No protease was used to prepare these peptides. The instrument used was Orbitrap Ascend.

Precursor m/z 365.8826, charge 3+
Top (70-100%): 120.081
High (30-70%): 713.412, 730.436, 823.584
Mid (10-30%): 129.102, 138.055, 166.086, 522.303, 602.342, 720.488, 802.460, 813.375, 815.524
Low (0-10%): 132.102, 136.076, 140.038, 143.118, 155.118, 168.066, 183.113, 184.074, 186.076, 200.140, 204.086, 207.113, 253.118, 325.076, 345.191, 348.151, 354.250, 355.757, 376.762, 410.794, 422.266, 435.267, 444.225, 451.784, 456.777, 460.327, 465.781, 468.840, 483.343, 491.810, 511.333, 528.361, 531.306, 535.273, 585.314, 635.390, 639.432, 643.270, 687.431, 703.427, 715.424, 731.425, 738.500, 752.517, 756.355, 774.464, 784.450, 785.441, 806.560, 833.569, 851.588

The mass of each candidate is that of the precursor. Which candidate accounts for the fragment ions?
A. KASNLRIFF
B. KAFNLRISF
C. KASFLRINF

It is B, KAFNLRISF.

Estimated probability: 0.99
Matched peaks: 166.086 [y1], 253.118 [y2], 522.303 [y4], 635.390 [y5], 200.140 [b2], 730.436 [b6], 422.266 [b7(2+)], 465.781 [b8(2+)], 731.425 [y6-H2O], 183.113 [b2-NH3], 444.225 [b4-NH3], 713.412 [b6-NH3], 456.777 [b8-H2O(2+)], 531.306 [internal-FNLR], 120.081 [imm(F)]